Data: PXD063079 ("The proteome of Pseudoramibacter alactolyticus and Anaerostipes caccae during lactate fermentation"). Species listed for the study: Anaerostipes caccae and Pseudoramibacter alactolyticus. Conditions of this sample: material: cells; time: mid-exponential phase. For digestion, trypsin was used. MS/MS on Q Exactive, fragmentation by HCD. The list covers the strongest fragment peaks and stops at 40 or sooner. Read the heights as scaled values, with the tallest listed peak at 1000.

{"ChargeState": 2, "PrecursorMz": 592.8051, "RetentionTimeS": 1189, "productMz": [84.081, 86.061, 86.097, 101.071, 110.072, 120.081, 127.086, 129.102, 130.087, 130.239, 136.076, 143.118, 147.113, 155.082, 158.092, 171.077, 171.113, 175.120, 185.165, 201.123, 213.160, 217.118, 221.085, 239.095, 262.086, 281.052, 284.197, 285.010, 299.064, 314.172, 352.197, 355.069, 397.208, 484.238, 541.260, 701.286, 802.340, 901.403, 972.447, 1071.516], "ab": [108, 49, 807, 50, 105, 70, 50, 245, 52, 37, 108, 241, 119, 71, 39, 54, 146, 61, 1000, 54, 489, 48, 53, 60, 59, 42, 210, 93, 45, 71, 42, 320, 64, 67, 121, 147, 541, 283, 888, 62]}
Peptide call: LVAVTC(+57.02)GSSYK - high, 99%
Mods: carbamidomethylation on C6 | Formula: C51H85N13O17S | Cleavages seen: 9 of 10 | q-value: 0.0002
Fragment matches:
84.081 → imm(K-NH3)
86.097 → imm(L/I)
129.102 → y1-H2O
130.087 → y1-NH3
136.076 → imm(Y)
143.118 → VA-CO internal
147.113 → y1
171.113 → VA internal
185.165 → a2
201.123 → VT internal
213.160 → b2
262.086 → TC(+57.02) internal
284.197 → b3
397.208 → y3
484.238 → y4
541.260 → y5
701.286 → y6
802.340 → y7
901.403 → y8
972.447 → y9
1071.516 → y10